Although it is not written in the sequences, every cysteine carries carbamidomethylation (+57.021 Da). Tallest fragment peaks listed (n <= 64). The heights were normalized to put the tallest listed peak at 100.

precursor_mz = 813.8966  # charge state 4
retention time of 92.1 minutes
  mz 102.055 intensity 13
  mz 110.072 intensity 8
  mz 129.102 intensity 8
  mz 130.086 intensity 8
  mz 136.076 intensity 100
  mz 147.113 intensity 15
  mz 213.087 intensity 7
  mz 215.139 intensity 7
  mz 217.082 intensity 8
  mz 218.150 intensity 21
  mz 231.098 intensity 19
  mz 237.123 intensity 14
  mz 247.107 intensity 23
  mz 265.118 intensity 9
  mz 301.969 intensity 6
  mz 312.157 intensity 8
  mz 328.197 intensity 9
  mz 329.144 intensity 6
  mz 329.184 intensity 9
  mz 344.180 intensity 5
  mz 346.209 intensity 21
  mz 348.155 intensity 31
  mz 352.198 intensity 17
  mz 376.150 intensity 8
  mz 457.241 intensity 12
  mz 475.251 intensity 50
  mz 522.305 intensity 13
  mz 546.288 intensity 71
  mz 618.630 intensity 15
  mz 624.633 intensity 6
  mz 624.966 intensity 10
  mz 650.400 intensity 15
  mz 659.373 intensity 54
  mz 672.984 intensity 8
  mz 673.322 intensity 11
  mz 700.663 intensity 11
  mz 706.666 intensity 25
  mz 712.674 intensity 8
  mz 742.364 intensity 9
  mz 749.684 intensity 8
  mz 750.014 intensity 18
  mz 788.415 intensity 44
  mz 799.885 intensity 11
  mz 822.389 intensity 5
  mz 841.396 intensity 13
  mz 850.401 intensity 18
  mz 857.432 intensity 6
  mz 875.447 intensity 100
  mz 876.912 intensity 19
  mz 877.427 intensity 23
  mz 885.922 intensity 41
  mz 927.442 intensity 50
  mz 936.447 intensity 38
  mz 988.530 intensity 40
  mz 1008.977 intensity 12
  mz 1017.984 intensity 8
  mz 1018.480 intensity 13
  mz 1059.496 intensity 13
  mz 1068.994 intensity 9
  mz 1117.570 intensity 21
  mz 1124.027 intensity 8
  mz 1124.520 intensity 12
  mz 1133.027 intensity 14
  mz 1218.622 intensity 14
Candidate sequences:
1) TLHGLKPPESM[Oxidation]FEDTATYTELSEIAEQAK, probability 99%
Elemental formula: C142H222N34O51S
Calculated mass: 3251.5544 Da
Cleavages seen: 20 of 28
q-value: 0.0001
Identified fragments: 102.055 is immonium E, 110.072 is immonium H, 129.102 is y1-H2O, 130.086 is y1-NH3, 136.076 is immonium Y, 147.113 is y1, 213.087 is internal-TE-H2O, 215.139 is b2, 217.082 is internal-ES, 218.150 is y2, 231.098 is internal-TE, 237.123 is internal-TY-CO, 247.107 is internal-TY-H2O, 265.118 is internal-TY, 328.197 is y3-H2O, 329.144 is internal-AEQ, 329.184 is y3-NH3, 344.180 is internal-TEL, 346.209 is y3, 352.198 is b3, 457.241 is y4-H2O, 475.251 is y4, 522.305 is b5, 546.288 is y5, 624.633 is b17 3+, 624.966 is b17 3+ 13C, 650.400 is b6, 659.373 is y6, 712.674 is b19 3+, 742.364 is b13 2+, 788.415 is y7, 799.885 is b14 2+, 822.389 is b22 3+, 841.396 is b15-H2O 2+, 850.401 is b15 2+, 857.432 is y8-H2O, 875.447 is y8, 876.912 is b16-H2O 2+, 885.922 is b16 2+, 927.442 is b17-H2O 2+, 936.447 is b17 2+, 988.530 is y9, 1008.977 is b18-H2O 2+, 1017.984 is b18 2+, 1018.480 is b18 2+ 13C, 1059.496 is b19-H2O 2+, 1117.570 is y10, 1124.027 is b20-H2O 2+, 1124.520 is b20-NH3 2+, 1133.027 is b20 2+, 1218.622 is y11

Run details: In terms of species, the sample is from Arabidopsis thaliana. Sample details: strain: Columbia-0; genotype: wild type. Proteins were digested with trypsin. How were the spectra acquired? On Q Exactive HF, using HCD.